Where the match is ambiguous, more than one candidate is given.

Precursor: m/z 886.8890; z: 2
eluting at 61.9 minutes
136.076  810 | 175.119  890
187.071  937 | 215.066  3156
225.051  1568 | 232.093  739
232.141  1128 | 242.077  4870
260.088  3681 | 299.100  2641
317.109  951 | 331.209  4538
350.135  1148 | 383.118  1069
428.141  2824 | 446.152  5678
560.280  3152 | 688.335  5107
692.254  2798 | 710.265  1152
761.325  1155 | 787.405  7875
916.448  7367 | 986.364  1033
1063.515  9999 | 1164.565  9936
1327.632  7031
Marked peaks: 175.119 is y1 +R, 232.141 is y2 +G, 331.209 is y3 +V, 560.280 is y5 +ND, 688.335 is y6 +Q, 787.405 is y7 +V, 916.448 is y8 +E, 1063.515 is y9 +F, 1164.565 is y10 +T, 1327.632 is y11 +Y, 260.088 is b2 +(cam)-DS, 317.109 is b3 +G, 446.152 is b4 +E, 710.265 is b6 +YT, 242.077 is b2-H2O, 299.100 is b3-H2O, 428.141 is b4-H2O, 692.254 is b6-H2O, 232.093 is a2, 187.071 is int. GE, 350.135 is int. GEY, 136.076 is Imm-Y
First choice: (cam)-DSGEYTFEVQNDVGR - moderate, 70%

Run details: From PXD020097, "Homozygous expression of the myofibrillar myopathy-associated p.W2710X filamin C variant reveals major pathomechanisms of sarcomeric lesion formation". Biological source: Mus musculus. Cleaved with trypsin. Instrument: Q Exactive.